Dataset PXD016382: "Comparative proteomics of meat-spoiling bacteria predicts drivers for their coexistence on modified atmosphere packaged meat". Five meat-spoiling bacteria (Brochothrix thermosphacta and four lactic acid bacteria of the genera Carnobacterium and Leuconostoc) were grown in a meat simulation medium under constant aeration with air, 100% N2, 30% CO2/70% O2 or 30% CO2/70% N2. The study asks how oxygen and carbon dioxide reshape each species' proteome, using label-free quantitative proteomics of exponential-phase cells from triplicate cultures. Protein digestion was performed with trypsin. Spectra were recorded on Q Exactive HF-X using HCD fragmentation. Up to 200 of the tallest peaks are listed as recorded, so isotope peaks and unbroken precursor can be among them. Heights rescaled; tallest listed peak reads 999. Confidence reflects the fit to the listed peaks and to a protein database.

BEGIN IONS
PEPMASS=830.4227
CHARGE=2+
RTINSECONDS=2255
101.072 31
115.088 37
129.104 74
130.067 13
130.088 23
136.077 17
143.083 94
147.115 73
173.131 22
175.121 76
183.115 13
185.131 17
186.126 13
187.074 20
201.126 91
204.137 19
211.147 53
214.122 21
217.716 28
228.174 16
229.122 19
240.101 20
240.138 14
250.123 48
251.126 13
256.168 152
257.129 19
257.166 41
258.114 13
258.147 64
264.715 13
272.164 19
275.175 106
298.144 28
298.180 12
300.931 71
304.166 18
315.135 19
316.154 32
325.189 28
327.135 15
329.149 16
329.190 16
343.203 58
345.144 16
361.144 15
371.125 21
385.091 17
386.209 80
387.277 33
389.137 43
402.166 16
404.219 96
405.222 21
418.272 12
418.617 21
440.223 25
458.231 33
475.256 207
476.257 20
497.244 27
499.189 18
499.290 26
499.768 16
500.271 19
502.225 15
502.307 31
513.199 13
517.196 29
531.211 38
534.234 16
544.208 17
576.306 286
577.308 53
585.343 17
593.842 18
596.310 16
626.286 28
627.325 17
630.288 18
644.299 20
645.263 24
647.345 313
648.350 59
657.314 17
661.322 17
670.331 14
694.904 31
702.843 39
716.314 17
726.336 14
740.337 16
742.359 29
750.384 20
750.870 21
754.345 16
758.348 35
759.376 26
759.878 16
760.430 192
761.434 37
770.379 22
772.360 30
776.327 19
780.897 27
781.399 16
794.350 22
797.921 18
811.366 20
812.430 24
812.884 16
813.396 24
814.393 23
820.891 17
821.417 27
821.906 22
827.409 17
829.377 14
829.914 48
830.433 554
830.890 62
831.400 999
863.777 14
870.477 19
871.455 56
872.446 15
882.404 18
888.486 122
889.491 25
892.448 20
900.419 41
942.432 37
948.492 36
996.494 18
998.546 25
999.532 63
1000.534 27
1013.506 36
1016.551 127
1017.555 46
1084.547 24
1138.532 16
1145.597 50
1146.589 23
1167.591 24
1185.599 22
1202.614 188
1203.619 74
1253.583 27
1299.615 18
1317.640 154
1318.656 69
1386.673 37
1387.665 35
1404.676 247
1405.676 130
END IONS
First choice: AAISDGEQQLATAEQK 99%
Modifications: none | Mass error: +11.9 ppm | Explained intensity: 57% | Protein: FtsX-like permease family protein (RAK27_01070, A0AAW9K4I5) | Organism: Carnobacterium maltaromaticum | Precursor neutral mass: 1658.831 Da
Ions assigned: 101.07: immonium Q, 115.09: a2, 129.10: y1-H2O, 130.09: y1-NH3, 143.08: b2, 147.12: y1, 173.13: internal IS-CO, 183.12: internal IS-H2O, 185.13: internal AI, 187.07: internal GE, 201.13: internal IS, 228.17: a3, 240.10: internal EQ-H2O, 256.17: b3, 257.13: internal QQ, 257.17: y2-H2O, 258.11: internal EQ, 258.15: y2-NH3, 272.16: internal AIS, 275.18: y2, 298.14: internal ISD-H2O, 315.14: internal GEQ, 316.15: internal ISD, 325.19: b4-H2O, 329.15: internal AEQ, 343.20: b4, 386.21: y3-H2O, 389.14: internal SDGE, 404.22: y3, 405.22: y3 13C, 440.22: b5-H2O, 458.23: b5, 475.26: y4, 476.26: y4 13C, 497.24: b6-H2O, 499.77: y9-H2O 2+, 500.27: y9-NH3 2+, 576.31: y5, 577.31: y5 13C, 626.29: b7-H2O, 644.30: b7, 647.35: y6, 648.35: y6 13C, 702.84: y13 2+, 750.38: y14-H2O 2+, 750.87: y14-NH3 2+, 754.35: b8-H2O, 759.38: y14 2+, 759.88: y14 2+ 13C, 760.43: y7, 761.43: y7 13C, 772.36: b8, 821.42: precursor-H2O 2+, 821.91: precursor-NH3 2+, 870.48: y8-H2O, 871.46: y8-NH3, 882.40: b9-H2O, 888.49: y8, 889.49: y8 13C, 900.42: b9, 998.55: y9-H2O, 999.53: y9-NH3, 1000.53: y9-NH3 13C, 1013.51: b10, 1016.55: y9, 1017.56: y9 13C, 1084.55: b11, 1145.60: y10, 1167.59: b12-H2O, 1185.60: b12, 1202.61: y11, 1203.62: y11 13C, 1317.64: y12, 1386.67: y13-H2O, 1387.67: y13-H2O 13C, 1404.68: y13, 1405.68: y13 13C